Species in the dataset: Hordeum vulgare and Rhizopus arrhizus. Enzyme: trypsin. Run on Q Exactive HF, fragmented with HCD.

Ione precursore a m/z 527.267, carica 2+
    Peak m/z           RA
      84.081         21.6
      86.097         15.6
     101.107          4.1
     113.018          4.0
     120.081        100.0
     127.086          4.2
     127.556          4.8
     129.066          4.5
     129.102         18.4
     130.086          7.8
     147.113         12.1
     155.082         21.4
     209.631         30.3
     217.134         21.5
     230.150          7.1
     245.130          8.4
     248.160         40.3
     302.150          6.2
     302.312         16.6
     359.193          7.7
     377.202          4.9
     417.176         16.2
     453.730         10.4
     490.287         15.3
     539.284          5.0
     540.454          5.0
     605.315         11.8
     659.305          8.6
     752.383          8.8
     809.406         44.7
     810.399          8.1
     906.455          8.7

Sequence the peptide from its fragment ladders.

The precursor at m/z 527.267 with charge 2+ has a neutral mass of 1052.519 Da.

From a start of water plus a proton (19.018), the y ions read from the C-terminal end:
y1 147.113: +128.095 = K
y2 248.160: +101.047 = T
y3 377.202: +129.042 = E
y4 490.287: +113.085 = L/I
y5 605.315: +115.028 = D
y6 752.383: +147.068 = F
y7 809.406: +57.023 = G
y8 906.455: +97.049 = P
From: last y ion; to: whole peptide (MH+); difference: 147.07 = F

The b series is read from the N-terminus and starts from a proton (1.007):
b2 245.130: +244.123 = maybe F + P, or L/I + M; order not shown
b3 302.150: +57.020 = G

With a calculated mass of 1052.518 Da, FPGFDIETK is the matched peptide. Note that the steps do not separate L from I.

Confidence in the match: confident
Marked peaks: 147.113 y1; 248.160 y2; 377.202 y3; 490.287 y4; 605.315 y5; 752.383 y6; 809.406 y7; 906.455 y8; 453.730 y8²⁺; 245.130 b2; 302.150 b3; 129.102 y1-H2O; 130.086 y1-NH3; 230.150 y2-H2O; 359.193 y3-H2O; 217.134 a2; 127.086 internal PG-CO; 155.082 internal PG; 417.176 internal PGFD; 659.305 internal PGFDIE; 84.081 K-NH3 immonium; 86.097 L/I immonium; 101.107 K immonium; 120.081 F immonium